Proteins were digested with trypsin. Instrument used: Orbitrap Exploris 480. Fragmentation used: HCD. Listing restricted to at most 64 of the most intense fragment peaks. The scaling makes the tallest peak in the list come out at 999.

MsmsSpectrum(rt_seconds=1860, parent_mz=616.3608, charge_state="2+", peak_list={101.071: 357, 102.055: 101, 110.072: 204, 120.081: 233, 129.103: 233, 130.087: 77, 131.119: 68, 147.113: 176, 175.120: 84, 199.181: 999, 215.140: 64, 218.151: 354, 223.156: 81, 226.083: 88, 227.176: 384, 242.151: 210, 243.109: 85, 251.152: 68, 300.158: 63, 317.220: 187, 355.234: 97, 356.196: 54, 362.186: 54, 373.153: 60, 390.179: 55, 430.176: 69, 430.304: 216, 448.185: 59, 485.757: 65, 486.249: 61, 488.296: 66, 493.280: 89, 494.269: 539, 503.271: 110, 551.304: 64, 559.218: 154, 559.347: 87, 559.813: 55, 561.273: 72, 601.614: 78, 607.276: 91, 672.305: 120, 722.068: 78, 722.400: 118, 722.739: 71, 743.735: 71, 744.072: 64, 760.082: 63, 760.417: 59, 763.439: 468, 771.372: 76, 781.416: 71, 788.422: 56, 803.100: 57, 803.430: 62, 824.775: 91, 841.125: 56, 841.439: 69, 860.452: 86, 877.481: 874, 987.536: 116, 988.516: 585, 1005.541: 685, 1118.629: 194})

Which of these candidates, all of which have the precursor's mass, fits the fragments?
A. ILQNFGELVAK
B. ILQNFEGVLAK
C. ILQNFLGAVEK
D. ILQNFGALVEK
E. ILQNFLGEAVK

Best fit: A

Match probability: 99%
Annotated peaks: {"101.07": "imm. Q", "102.06": "imm. E", "120.08": "imm. F", "129.10": "y1-18", "130.09": "y1-17", "147.11": "y1", "199.18": "a2", "218.15": "y2", "227.18": "b2", "242.15": "int(LQ)", "243.11": "int(QN)", "300.16": "int(GEL)", "317.22": "y3", "355.23": "b3", "356.20": "int(LQN)", "390.18": "int(QNF)", "430.30": "y4", "448.19": "int(NFGE)", "494.27": "y9-18(2+)", "503.27": "y9(2+)", "551.30": "y10-17(2+)", "559.35": "y5", "559.81": "y10(2+)", "763.44": "y7", "860.45": "y8-17", "877.48": "y8", "987.54": "y9-18", "988.52": "y9-17", "1005.54": "y9", "1118.63": "y10"}